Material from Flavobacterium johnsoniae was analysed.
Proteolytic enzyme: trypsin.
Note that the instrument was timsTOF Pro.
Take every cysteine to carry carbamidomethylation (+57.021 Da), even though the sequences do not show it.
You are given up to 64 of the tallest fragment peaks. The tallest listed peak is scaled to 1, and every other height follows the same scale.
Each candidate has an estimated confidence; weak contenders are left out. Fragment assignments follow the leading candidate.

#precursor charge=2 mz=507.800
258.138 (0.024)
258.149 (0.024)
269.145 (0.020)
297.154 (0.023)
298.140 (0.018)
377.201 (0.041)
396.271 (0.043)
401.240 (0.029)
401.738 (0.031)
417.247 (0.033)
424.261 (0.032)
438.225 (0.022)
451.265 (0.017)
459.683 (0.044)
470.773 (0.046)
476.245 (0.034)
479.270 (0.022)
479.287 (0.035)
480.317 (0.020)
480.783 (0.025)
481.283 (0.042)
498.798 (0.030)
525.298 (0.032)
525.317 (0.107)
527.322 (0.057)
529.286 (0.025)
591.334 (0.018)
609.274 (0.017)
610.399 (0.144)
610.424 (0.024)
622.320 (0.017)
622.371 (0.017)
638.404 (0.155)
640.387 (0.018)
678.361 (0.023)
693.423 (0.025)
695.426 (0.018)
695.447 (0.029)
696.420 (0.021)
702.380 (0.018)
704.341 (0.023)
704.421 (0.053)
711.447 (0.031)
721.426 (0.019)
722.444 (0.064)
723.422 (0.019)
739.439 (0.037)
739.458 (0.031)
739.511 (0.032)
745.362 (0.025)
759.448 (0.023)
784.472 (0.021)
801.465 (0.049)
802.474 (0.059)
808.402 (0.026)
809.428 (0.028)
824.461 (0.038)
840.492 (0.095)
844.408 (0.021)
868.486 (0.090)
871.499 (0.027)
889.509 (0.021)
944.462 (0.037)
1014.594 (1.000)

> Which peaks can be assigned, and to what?
377.201: y3
591.334: y5
704.421: y6
801.465: y7
401.240: y7(2+)
479.287: y8(2+)
424.261: b4
525.317: b5
638.404: b6
739.439: b7
868.486: b8
258.149: y2-H2O
470.773: y8-NH3(2+)
721.426: b7-H2O
396.271: a4
610.399: a6
711.447: a7
840.492: a8
498.798: precursor-H2O(2+)
1014.594: precursor

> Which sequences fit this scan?
GRPLTLTEK (99%)

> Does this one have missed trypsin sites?
No, none.

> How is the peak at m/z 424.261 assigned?
m/z 424.261 is b4: the first 4 residues (GRPL), charge 1+.

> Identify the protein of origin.
Aconitate hydratase A (SAMN05444388_11334, A0A1M5U8C6), residues 27 to 35 (not unique: other genes encoding it, 1).